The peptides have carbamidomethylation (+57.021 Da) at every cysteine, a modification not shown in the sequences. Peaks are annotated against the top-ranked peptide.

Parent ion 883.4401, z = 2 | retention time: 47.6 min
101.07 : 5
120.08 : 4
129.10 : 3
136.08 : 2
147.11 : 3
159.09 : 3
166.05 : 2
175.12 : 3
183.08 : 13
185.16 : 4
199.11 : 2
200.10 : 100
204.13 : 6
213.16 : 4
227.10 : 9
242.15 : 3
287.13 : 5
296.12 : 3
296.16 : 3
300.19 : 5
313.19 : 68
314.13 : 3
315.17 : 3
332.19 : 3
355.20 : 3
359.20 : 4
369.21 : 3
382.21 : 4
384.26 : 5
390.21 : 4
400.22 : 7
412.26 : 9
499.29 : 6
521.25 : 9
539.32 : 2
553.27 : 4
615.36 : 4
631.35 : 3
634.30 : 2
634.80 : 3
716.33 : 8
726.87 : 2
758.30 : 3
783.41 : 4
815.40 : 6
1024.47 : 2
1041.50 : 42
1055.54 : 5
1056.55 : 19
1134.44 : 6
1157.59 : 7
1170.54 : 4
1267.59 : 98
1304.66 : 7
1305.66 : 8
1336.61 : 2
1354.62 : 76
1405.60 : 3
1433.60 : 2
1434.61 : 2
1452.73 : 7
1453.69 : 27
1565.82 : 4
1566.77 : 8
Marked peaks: nothing assigned
Sequence: no reliable match

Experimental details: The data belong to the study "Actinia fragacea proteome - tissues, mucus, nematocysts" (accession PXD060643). Source species: Actinia fragacea. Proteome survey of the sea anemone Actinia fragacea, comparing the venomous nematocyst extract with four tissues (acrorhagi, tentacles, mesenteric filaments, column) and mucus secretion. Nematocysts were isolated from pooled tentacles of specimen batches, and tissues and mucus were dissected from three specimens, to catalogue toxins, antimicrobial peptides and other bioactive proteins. Enzyme: trypsin. Mass spectrometer: Q Exactive HF.